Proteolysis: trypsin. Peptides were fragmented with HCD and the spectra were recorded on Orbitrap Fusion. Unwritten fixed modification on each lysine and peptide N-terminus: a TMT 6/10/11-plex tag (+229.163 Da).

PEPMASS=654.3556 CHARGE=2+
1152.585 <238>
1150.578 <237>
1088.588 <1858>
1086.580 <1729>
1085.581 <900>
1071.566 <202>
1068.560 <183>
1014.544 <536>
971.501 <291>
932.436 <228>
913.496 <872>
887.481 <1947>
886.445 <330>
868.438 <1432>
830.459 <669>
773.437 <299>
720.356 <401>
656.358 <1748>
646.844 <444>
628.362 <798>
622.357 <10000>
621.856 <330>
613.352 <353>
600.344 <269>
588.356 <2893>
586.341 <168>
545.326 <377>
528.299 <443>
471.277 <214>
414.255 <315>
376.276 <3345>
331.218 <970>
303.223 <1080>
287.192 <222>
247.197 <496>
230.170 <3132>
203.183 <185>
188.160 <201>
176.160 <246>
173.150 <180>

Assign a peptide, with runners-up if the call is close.
TM[Oxidation]GGQPDK, 0.99

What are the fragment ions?
376.276 is y1 +K, 588.356 is y3 +PD, 773.437 is y5 +GQ, 830.459 is y6 +G, 331.218 is b1 +T, 720.356 is b5, 932.436 is b7 +PD, 913.496 is y7-CH4SO, 414.255 is b2-CH4SO, 471.277 is b3-CH4SO, 528.299 is b4-CH4SO, 656.358 is b5-CH4SO, 868.438 is b7-CH4SO, 303.223 is a1, 622.357 is precursor-CH4SO++, 230.170 is cleaved tag

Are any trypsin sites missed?
No site was missed.